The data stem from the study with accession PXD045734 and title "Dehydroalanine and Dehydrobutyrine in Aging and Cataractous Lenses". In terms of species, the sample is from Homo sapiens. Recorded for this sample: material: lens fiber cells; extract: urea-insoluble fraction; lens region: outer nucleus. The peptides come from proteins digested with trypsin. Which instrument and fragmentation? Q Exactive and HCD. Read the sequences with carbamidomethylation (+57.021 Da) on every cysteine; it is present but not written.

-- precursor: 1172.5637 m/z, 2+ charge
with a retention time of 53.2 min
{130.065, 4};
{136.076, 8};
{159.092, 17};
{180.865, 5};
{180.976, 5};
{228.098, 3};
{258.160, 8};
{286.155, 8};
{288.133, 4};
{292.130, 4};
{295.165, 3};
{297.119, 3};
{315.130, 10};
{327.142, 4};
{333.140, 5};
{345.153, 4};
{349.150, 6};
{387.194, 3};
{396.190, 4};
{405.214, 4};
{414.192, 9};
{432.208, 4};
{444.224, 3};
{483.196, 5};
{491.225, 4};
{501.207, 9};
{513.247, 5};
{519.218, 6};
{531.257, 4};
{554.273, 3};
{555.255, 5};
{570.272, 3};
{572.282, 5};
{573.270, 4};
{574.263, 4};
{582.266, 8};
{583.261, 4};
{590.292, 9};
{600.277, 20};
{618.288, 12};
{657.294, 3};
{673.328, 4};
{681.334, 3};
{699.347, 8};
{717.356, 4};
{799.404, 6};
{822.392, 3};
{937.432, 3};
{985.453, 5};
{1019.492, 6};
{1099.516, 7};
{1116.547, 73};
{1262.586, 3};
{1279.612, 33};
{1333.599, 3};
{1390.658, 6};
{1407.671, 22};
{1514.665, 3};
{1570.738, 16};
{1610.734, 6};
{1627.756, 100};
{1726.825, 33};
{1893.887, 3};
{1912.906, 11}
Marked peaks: 136.08 is imm(Y); 159.09 is imm(W); 258.16 is int(WV-CO); 286.16 is int(WV); 288.13 is int(TW); 292.13 is int(YQ); 295.17 is y(2); 333.14 is int(SSGT); 345.15 is int(GTW); 349.15 is int(GYQ); 405.21 is y(3)-H2O; 414.19 is b(5)-H2O; 432.21 is b(5); 444.22 is int(GTWV); 590.29 is a(6); 600.28 is b(6)-H2O; 618.29 is b(6); 699.35 is b(7)-H2O; 717.36 is b(7); 799.40 is y(6); 937.43 is b(9); 1019.49 is y(8); 1099.52 is y(9)-NH3; 1116.55 is y(9); 1262.59 is y(10)-NH3; 1279.61 is y(10); 1390.66 is y(11)-NH3; 1407.67 is y(11); 1570.74 is y(12); 1610.73 is y(13)-NH3; 1627.76 is y(13); 1726.83 is y(14); 1912.91 is y(15)
Possible peptides:
- VSSGTWVGYQYPGYRGYQYL (firm)
Modified residues: none; Formula: C111H150N26O31; Source protein: Beta-crystallin B1 (CRYBB1, P53674); Species: Homo sapiens; Cleavage: one end was not made by the enzyme; Stretches of unproven order: V1-T5, G13-Y14, R15-Q18, Y19-L20